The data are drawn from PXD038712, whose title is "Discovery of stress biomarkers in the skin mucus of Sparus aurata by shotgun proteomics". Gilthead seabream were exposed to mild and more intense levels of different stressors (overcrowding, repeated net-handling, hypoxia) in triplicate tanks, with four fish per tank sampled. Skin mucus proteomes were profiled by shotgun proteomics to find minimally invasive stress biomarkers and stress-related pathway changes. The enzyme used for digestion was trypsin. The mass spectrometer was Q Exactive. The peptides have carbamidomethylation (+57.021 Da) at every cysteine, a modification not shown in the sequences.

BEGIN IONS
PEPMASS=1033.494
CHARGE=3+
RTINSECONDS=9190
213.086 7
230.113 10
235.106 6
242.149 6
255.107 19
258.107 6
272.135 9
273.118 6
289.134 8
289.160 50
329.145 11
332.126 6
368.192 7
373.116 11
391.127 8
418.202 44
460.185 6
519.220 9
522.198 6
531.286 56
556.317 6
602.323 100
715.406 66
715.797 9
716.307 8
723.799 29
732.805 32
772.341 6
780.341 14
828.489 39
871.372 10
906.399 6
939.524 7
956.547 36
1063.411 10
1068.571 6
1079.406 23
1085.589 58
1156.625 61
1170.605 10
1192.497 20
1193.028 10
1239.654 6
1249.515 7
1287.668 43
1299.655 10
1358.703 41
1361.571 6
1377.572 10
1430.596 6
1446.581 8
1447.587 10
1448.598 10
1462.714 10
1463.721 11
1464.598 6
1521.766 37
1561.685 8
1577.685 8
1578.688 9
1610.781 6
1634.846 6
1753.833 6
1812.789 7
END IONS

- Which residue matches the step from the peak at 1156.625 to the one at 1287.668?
  The gap equals 131.043 and corresponds to methionine (M), which has a residue mass of 131.040.

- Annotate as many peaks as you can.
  [(289.16, "y2"), (418.20, "y3"), (531.29, "y4"), (602.32, "y5"), (715.41, "y6"), (828.49, "y7"), (956.55, "y8"), (1085.59, "y9"), (1156.63, "y10"), (1287.67, "y11"), (1358.70, "y12"), (1521.77, "y13"), (1634.85, "y14"), (272.14, "y2-NH3"), (939.52, "y8-NH3"), (1068.57, "y9-NH3"), (230.11, "internal EQ-CO"), (235.11, "internal YA"), (242.15, "internal QL"), (255.11, "internal GQS-H2O"), (258.11, "internal EQ"), (273.12, "internal GQS"), (329.15, "internal AEQ"), (332.13, "internal MAE"), (460.19, "internal MAEQ")]

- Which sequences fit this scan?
  #1 MSTSKPNMSDLGQSLYAMAEQLIALENR, probability 90%

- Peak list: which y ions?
  y2, y3, y4, y5, y6, y7, y8, y9, y10, y11, y12, y13 and y14.